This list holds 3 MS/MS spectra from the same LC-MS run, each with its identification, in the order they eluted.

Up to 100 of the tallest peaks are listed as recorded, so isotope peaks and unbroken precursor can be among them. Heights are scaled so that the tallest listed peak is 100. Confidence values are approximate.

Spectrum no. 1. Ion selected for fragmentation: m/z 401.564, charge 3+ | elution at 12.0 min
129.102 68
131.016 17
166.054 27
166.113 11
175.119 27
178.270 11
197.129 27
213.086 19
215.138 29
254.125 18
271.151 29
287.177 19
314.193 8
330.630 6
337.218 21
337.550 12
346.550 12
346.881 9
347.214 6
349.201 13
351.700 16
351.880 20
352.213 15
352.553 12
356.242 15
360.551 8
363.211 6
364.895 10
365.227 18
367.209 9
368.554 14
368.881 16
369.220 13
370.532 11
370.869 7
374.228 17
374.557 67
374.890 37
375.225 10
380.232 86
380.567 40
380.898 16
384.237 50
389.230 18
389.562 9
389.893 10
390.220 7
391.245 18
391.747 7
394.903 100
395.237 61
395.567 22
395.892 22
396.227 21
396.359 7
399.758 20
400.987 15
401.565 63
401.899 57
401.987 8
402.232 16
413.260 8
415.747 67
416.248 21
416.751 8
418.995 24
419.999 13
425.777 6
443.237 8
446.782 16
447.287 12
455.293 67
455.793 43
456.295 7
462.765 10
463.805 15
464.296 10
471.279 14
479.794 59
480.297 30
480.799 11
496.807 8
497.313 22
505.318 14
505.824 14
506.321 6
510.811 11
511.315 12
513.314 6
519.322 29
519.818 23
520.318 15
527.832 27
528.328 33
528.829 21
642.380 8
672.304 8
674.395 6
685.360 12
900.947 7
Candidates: {"NRLLQRKQM[Oxidation]": "99%"}
PTMs: oxidation on M9
Measured neutral mass: 1201.670 Da
Fragment assignments:
  380.23 precursor-CH4SO+++
  455.29 b7++
  401.57 precursor+++
  401.90 precursor+++ iso1
  384.24 b3
  455.79 b7++ iso1
  380.57 precursor-CH4SO+++ iso1
  271.15 b2
  519.32 b8++
  166.05 y1
  395.89 precursor-NH3+++
  396.23 precursor-NH3+++ iso1
  391.25 b6++
  254.13 b2-NH3
  402.23 precursor+++ iso2
  380.90 precursor-CH4SO+++ iso2
  446.78 b7-NH3++
  356.24 a3
  447.29 b7-NH3++ iso1
  511.32 b8-NH3++ iso1
  510.81 b8-NH3++
  367.21 b3-NH3
  413.26 internal QRK
  391.75 b6++ iso1
  456.30 b7++ iso2

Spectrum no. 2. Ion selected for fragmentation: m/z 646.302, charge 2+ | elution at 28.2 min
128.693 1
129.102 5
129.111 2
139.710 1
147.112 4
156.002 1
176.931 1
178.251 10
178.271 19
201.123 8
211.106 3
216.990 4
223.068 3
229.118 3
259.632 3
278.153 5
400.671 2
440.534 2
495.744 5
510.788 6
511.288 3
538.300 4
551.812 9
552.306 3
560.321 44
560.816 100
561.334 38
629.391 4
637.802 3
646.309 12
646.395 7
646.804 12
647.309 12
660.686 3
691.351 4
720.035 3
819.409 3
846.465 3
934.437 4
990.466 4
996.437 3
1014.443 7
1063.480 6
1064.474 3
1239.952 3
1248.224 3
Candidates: {"EVEDQAARDMK": "90%"}
PTMs: none
Measured neutral mass: 1290.589 Da
Fragment assignments:
  201.12 a2
  1014.44 b9
  1063.48 y9
  129.10 y1-H2O
  278.15 y2
  934.44 y8
  691.35 y6
  147.11 y1
  1064.47 y9 iso1
  229.12 b2
  819.41 y7
  996.44 b9-H2O
  211.11 b2-H2O
  129.11 imm. R

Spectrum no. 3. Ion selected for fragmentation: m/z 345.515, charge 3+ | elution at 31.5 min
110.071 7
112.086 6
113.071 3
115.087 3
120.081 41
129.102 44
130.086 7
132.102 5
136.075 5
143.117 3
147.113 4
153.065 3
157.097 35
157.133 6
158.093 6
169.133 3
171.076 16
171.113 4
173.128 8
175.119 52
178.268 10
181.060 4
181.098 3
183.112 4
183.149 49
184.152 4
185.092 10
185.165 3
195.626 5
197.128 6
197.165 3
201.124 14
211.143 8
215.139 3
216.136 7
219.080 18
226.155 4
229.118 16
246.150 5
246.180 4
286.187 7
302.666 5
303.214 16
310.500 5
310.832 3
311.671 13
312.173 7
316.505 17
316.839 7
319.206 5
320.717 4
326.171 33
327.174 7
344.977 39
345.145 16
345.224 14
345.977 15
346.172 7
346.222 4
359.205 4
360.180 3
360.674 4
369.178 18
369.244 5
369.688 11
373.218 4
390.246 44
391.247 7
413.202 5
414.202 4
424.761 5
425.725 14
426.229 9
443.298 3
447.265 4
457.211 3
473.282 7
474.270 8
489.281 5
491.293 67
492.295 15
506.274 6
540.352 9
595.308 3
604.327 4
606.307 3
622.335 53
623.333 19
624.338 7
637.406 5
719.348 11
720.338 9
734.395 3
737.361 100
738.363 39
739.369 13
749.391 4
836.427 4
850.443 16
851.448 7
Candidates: {"SPIDMTSKR": "99%"}
PTMs: none
Measured neutral mass: 1033.523 Da
Fragment assignments:
  737.36 y6
  491.29 y4
  622.34 y5
  175.12 y1
  183.15 internal PI-CO
  390.25 y3
  738.36 y6 iso1
  157.10 a2
  326.17 internal PID
  623.33 y5 iso1
  316.51 y8+++
  850.44 y7
  303.21 y2
  229.12 internal ID
  492.30 y4 iso1
  201.12 internal ID-CO
  425.73 y7++
  311.67 y5++
  739.37 y6 iso2
  719.35 y6-H2O
  185.09 b2
  720.34 y6-NH3
  426.23 y7++ iso1
  211.14 internal PI
  474.27 y4-NH3
  851.45 y7 iso1
  327.17 internal PID iso1
  216.14 internal SK
  312.17 y5++ iso1
  286.19 y2-NH3
  391.25 y3 iso1
  316.84 y8+++ iso1
  473.28 y4-H2O
  624.34 y5 iso2
  112.09 imm. R-NH3
  158.09 y1-NH3
  302.67 y5-H2O++
  195.63 y3++
  246.15 y4++
  413.20 b4
  373.22 y3-NH3
  360.67 y6-NH3++
  184.15 internal PI-CO iso1
  604.33 y5-H2O
  360.18 y6-H2O++
  457.21 internal PIDM

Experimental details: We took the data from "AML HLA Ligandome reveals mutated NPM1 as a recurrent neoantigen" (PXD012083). Taxon: Homo sapiens. Sample details: clinical group: acute myeloid leukemia; extract: HLA-bound peptides (immunoprecipitation). No enzymatic digestion preceded the measurement of these peptides. Method used for fragmentation: HCD.